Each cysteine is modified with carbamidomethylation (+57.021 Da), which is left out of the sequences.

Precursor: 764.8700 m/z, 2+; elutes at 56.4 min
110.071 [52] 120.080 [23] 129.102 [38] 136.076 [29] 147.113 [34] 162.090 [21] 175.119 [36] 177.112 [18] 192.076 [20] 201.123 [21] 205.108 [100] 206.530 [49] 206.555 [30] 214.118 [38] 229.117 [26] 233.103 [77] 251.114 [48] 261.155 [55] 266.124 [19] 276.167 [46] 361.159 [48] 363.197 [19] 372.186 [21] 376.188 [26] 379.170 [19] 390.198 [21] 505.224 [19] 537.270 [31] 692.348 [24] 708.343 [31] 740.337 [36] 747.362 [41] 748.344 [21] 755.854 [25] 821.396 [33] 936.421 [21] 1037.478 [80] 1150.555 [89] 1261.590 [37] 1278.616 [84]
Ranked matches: {"[Acetyl]-AHQITDESLESTR": "99%"}
Modified residues: acetylation on the N-terminus
Formula: C62H101N19O26
Precursor mass error: +5.8 ppm
Bonds covered: 9 of 12
Protein's organism: Homo sapiens
Labelled peaks:
110.071,immonium H
175.119,y1
201.123,SL internal
233.103,b2-H2O
251.114,b2
266.124,HQ internal
276.167,y2
361.159,b3-H2O
363.197,y3
379.170,b3
692.348,y6
708.343,b6
755.854,parent-H2O++
821.396,y7
936.421,y8
1037.478,b9
1150.555,y10
1261.590,y11-NH3
1278.616,y11

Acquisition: The sample was obtained from Homo sapiens. The sample: strain: OVISE; material: cultured cells; genotype: ARID1A mutant with tet-inducible wild-type ARID1A; treatment: doxycycline (ARID1A induction); dose: 1 µg/ml; time: 96 h; medium: RPMI 1640 with 10% fetal calf serum. enzyme=trypsin. For these spectra the fragmentation method was HCD.